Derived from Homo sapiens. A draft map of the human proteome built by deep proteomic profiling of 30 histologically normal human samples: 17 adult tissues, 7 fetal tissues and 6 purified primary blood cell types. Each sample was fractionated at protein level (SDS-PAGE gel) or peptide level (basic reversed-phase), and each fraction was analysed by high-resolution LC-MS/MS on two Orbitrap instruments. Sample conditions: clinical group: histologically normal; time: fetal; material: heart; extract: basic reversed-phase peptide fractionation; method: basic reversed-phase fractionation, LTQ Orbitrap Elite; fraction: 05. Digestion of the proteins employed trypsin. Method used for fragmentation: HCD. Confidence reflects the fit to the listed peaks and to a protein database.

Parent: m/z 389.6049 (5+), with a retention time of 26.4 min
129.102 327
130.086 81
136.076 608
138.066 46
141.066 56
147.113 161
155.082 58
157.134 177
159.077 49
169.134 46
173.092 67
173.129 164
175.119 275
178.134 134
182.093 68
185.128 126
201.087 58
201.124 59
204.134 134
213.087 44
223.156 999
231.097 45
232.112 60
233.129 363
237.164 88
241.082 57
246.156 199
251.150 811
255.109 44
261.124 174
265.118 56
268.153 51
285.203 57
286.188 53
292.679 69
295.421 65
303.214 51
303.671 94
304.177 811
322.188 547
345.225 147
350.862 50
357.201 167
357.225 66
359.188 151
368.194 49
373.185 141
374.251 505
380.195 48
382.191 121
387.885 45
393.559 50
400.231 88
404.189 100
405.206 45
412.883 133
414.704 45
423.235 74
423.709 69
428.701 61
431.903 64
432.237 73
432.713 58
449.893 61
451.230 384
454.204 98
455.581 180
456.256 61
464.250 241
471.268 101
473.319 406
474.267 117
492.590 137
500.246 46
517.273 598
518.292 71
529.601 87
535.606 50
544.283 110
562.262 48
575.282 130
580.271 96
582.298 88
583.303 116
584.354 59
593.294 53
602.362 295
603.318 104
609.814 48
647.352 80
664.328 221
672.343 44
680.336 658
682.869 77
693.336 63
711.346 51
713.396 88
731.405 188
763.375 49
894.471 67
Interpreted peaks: 147.113 is y1 +K | 303.214 is y2 +R | 374.251 is y3 +A | 473.319 is y4 +V | 237.164 is y4^2+ | 602.362 is y5 +E | 731.405 is y6 +E | 894.471 is y7 +Y | 393.559 is y9^3+ +RK | 647.352 is y10^2+ +D | 431.903 is y10^3+ | 682.869 is y11^2+ +A | 455.581 is y11^3+ | 251.150 is b2 +HI | 322.188 is b3 +A | 451.230 is b4 +E | 580.271 is b5 +E | 405.206 is b10^3+ | 129.102 is y1-H2O | 130.086 is y1-NH3 | 285.203 is y2-H2O | 286.188 is y2-NH3 | 357.225 is y3-NH3 | 584.354 is y5-H2O | 292.679 is y5-H2O^2+ | 713.396 is y6-H2O | 357.201 is y6-H2O^2+ | 304.177 is b3-H2O | 562.262 is b5-H2O | 223.156 is a2 | 423.235 is a4 | 157.134 is int(IA-CO) | 173.092 is int(AE-CO) | 185.128 is int(IA) | 201.087 is int(AE) | 400.231 is int(DRK) | 456.256 is int(EVAR) | 471.268 is int(ADRK) | 136.076 is immonium Y | 432.237 is y10^3+ M+1
Proposed sequence: HIAEEADRKYEEVARK, 99%
Modifications: none
Precursor error: +1.0 ppm
Measured neutral mass: 1942.988 Da
Residues the ladder does not order: H1-I2, R8-K9